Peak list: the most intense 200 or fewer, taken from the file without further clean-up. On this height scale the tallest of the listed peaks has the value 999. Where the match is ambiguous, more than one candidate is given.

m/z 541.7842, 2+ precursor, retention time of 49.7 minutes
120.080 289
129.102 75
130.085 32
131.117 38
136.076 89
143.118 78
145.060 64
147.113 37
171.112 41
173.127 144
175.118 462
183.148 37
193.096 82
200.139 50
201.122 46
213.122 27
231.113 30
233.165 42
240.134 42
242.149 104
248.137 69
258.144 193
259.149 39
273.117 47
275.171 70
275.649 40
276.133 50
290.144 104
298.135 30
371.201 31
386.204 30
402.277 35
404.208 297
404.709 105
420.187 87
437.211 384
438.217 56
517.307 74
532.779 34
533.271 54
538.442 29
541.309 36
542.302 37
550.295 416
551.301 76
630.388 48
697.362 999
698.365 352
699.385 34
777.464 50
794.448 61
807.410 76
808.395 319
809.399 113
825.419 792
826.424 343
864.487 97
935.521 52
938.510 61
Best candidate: SGIQFIFDR, probability 0.99
Modifications: none; Chemical formula: C50H75N13O14; Share of listed intensity explained: 81%; Backbone bonds with an ion: 7 of 8; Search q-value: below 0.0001; Taxon: Caenorhabditis elegans; Residues the ladder does not order: S1-G2
Identified fragments: 120.08 imm. F | 143.12 int(GI-CO) | 145.06 b2 | 171.11 int(GI) | 175.12 y1 | 240.13 b3-H2O | 242.15 int(IQ) | 248.14 int(QF-CO) | 258.14 b3 | 259.15 b3+i | 273.12 y2-NH3 | 275.65 y4^2 | 276.13 int(QF) | 290.14 y2 | 386.20 b4 | 404.21 y6-H2O^2 | 404.71 y6-H2O^2+i | 420.19 y3-NH3 | 437.21 y3 | 438.22 y3+i | 532.78 precursor-H2O^2 | 533.27 b5 | 550.30 y4 | 551.30 y4+i | 697.36 y5 | 698.37 y5+i | 807.41 y6-H2O | 808.40 y6-NH3 | 809.40 y6-NH3+i | 825.42 y6 | 826.42 y6+i | 938.51 y7

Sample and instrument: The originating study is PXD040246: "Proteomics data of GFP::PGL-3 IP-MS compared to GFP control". Taxonomy: Caenorhabditis elegans. Conditions of this sample: material: embryos; treatment: heat stress (26 °C); extract: GFP-Trap immunoprecipitation. Cleaved with trypsin. Precursors were fragmented using HCD; instrument: Orbitrap Exploris 480.